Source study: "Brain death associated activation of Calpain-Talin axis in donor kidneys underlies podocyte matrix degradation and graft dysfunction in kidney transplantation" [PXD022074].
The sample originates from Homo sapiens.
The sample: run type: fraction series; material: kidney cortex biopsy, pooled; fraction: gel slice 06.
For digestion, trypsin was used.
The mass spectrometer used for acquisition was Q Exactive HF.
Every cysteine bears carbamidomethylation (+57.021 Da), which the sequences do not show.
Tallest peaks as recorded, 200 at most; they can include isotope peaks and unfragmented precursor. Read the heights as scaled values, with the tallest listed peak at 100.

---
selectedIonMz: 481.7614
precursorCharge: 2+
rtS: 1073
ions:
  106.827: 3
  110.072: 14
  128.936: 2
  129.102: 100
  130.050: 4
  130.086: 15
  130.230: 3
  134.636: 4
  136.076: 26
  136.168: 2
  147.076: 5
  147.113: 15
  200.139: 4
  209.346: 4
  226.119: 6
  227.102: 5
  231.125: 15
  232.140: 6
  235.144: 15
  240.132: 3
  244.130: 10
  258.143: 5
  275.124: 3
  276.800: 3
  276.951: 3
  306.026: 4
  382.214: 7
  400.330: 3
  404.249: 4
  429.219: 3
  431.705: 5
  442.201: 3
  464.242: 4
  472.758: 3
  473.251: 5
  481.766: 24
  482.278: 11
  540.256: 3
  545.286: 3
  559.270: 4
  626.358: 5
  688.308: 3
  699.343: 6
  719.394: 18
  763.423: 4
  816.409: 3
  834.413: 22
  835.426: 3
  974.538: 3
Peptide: KDSLDKEK
Confidence in the match: 0.99
Modifications: none
Theoretical neutral mass: 961.5080 Da
Precursor error: +0.2 ppm
From protein: Ceruloplasmin (CP, P00450)
Species: Homo sapiens
Observed mass: 961.508 Da
Order not fixed by the main ion series: S3-D5, K6-E7
Ions assigned: 129.102 (y(1)-H2O) | 130.086 (y(1)-NH3) | 147.113 (y(1)) | 226.119 (b(2)-H2O) | 227.102 (b(2)-NH3) | 244.130 (b(2)) | 258.143 (y(2)-H2O) | 404.249 (y(3)) | 472.758 (p-H2O++) | 473.251 (p-NH3++) | 559.270 (b(5)) | 719.394 (y(6)) | 816.409 (b(7)) | 834.413 (y(7))